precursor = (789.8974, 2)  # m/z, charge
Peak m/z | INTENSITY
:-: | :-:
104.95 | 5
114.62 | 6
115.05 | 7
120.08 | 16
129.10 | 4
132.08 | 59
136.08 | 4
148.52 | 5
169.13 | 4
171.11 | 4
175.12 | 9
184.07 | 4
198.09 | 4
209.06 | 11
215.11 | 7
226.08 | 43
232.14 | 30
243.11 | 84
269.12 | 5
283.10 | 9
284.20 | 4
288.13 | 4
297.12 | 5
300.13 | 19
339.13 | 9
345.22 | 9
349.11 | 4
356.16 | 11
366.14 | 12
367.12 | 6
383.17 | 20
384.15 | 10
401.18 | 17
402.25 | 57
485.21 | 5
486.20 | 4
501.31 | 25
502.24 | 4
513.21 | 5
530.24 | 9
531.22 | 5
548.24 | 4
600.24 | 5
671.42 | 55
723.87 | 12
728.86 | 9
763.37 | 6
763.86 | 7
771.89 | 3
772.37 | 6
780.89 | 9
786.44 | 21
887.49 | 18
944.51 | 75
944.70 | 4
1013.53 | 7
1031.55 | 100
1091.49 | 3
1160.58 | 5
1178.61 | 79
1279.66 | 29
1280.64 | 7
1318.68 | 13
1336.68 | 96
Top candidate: NQGTFSGTDGLVGLGR
ID confidence: high, 99%
Next best: n/a
PTMs: none; Share of listed intensity explained: 78%; Backbone bonds with an ion: 13 of 15; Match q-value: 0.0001; Precursor neutral mass: 1577.780 Da; Order not shown by the fragments: N1-Q2, G10-L11
Ions assigned: 1031.55 [y11], 1336.68 [y14], 243.11 [b2], 1178.61 [y12], 944.51 [y10], 402.25 [y4], 671.42 [y7], 226.08 [b2-NH3], 232.14 [y2], 1279.66 [y13], 501.31 [y5], 786.44 [y8], 383.17 [b4-H2O], 300.13 [b3], 887.49 [y9], 401.18 [b4], 120.08 [immonium F], 1318.68 [y14-H2O], 723.87 [y15-H2O^2], 384.15 [b4-NH3], 175.12 [y1], 345.22 [y3], 283.10 [b3-NH3], 530.24 [b5-H2O], 780.89 [precursor-H2O^2], 215.11 [a2], 1013.53 [y11-H2O], 531.22 [b5-NH3], 548.24 [b5], 171.11 [internal-GL]

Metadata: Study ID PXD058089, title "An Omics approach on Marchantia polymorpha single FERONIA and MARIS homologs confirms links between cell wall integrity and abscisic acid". Taxon: Marchantia polymorpha. The sample: run type: fraction series; material: thallus with rhizoids; pooled conditions: Tak-1, Tak-2, Mpfer-1, Mpmri-1; extract: strong cation exchange fractionation; fraction: SCX fraction 7. Proteins were cut into peptides with trypsin. Which instrument and fragmentation? Q Exactive Plus and HCD.